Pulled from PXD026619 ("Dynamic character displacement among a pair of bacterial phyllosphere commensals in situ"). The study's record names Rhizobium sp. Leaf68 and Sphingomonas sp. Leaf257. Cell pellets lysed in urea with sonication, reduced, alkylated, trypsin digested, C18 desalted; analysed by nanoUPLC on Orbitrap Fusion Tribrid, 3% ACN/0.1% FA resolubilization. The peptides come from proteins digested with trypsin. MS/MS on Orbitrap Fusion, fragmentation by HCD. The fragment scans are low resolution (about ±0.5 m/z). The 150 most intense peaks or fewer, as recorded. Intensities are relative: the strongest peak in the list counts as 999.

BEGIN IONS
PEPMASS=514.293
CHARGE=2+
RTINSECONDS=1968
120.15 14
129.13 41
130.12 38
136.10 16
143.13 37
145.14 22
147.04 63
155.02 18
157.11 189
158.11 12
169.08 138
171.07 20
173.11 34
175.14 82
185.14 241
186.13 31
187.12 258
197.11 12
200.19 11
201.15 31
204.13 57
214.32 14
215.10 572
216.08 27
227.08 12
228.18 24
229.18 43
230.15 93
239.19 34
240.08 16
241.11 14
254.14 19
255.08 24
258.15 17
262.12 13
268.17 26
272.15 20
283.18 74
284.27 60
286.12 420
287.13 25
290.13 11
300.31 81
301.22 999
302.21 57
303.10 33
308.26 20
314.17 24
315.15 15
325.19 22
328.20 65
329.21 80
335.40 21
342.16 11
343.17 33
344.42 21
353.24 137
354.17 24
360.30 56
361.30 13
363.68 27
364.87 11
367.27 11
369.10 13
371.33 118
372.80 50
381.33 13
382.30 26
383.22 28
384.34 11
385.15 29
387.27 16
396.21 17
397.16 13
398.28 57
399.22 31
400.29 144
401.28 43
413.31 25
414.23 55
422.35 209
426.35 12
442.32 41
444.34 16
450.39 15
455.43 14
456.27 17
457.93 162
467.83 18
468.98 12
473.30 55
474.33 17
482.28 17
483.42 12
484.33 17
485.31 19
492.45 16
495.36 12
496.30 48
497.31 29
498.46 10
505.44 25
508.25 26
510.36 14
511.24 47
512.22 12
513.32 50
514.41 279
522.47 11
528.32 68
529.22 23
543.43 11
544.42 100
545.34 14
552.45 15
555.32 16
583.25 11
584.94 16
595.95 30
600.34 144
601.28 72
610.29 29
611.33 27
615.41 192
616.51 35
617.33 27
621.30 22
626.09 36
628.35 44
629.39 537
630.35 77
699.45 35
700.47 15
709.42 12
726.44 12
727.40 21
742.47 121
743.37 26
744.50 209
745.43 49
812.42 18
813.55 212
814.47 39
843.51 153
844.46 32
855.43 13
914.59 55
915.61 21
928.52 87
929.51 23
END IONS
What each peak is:
129.13 → y_1-H2O
147.04 → y_1
187.12 → a_2 or y_2-NH3
204.13 → y_2
215.10 → b_2
268.17 → b_3-H2O
283.18 → y_3-H2O
286.12 → b_3
301.22 → y_3
371.33 → a_4
383.22 → y_4-NH3
400.29 → y_4
401.28 → y_4 13C
528.32 → y_5
529.22 → y_5 13C
600.34 → a_6
610.29 → b_6-H2O
628.35 → b_6
629.39 → y_6
630.35 → y_6 13C
727.40 → b_7
742.47 → y_7
743.37 → y_7 13C
813.55 → y_8
814.47 → y_8 13C
928.52 → y_9
929.51 → y_9 13C
Interpretation: VDAITQVPGK
Confidence: secure, 99%
Lower-ranked matches: none in contention
Molecular formula: C45H78N12O15; Theoretical neutral mass: 1026.5710 Da; Share of listed intensity explained: 46%; Measured neutral mass: 1026.571 Da; Stretches of unproven order: none